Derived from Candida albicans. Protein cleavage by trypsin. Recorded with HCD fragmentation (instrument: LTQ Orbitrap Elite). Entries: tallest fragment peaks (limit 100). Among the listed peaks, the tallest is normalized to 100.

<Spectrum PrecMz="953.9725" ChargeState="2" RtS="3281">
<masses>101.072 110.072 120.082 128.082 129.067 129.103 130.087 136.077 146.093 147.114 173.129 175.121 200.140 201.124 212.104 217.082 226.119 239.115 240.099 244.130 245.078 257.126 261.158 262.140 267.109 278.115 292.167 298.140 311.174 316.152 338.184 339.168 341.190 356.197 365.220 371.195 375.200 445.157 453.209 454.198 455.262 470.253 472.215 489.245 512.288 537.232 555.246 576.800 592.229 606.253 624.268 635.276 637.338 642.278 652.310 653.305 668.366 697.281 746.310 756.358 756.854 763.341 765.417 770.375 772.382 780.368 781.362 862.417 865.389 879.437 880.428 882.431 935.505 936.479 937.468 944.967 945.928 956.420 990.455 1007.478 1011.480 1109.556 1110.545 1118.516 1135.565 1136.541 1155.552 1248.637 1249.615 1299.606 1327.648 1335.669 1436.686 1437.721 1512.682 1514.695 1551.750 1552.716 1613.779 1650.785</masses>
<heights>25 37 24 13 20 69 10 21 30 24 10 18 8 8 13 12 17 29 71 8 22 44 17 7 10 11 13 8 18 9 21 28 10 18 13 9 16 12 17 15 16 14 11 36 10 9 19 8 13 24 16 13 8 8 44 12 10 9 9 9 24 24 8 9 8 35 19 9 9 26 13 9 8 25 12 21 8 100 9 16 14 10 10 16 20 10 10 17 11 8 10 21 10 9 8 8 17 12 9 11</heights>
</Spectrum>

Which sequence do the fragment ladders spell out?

Charge 2+ and m/z 953.9725 put the neutral mass of the precursor at 1905.930 Da.

y series, C-terminal residue first, counted from water plus a proton (19.018):
y1 147.114: +128.096 = K
y2 261.158: +114.044 = N
y3 375.200: +114.042 = N
y4 489.245: +114.045 = N
y5 652.310: +163.065 = Y
y6 780.368: +128.058 = Q
y7 879.437: +99.069 = V
y9 1135.565: +256.128 = perhaps Q + Q
y10 1248.637: +113.072 = L/I
y11 1335.669: +87.032 = S
y13 1551.750: +216.081 = a gap, perhaps D + T, or E + S
Gap between the last y ion and the whole peptide (MH+): 355.19 = residues not identified by this step

b series, N-terminal end first, starting from the mass of a proton (1.007):
b2 257.126: +256.119 = perhaps Q + Q
b3 356.197: +99.071 = V
b(n) 772.382: +416.185 = residues not identified by this step

Result: <256.119>V<216.081>SL<256.128>VQYNNNK, incomplete where a mass is shown. L = Leu or Ile.

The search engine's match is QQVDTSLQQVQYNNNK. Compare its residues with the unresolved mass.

Gap 256.119 -> QQ (256.117)
Gap 216.081 -> DT (216.075)
Gap 256.128 -> QQ (256.117)
Total: 1905.918 Da calculated, 1905.930 Da from the precursor.

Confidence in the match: firm
Fragment assignments:
  240.099 b2-17
  129.103 y1-18
  257.126 b2
  652.310 y5
  489.245 y4
  780.368 y6
  239.115 b2-18
  339.168 b3-17
  879.437 y7
  101.072 a1
  147.114 y1
  763.341 y6-17
  944.967 parent-18^2
  1335.669 y11
  136.077 immonium Y
  338.184 b3-18
  1135.565 y9
  555.246 b5-17
  356.197 b3
  1551.750 y13
  453.209 b4-18
  1248.637 y10
  261.158 y2
  375.200 y3
  1118.516 y9-17
  454.198 b4-17
  1011.480 b9-17
  635.276 y5-17
  217.082 int DT
  278.115 int YN
  472.215 y4-17
  173.129 int SL-28
  130.087 y1-17
  1110.545 b10-17
  1109.556 b10-18
  882.431 b8-18
  316.152 int VDT
  990.455 y8-17
  862.417 y7-17
  201.124 int SL
  298.140 int VDT-18
  244.130 y2-17
  772.382 b7
  642.278 b6-17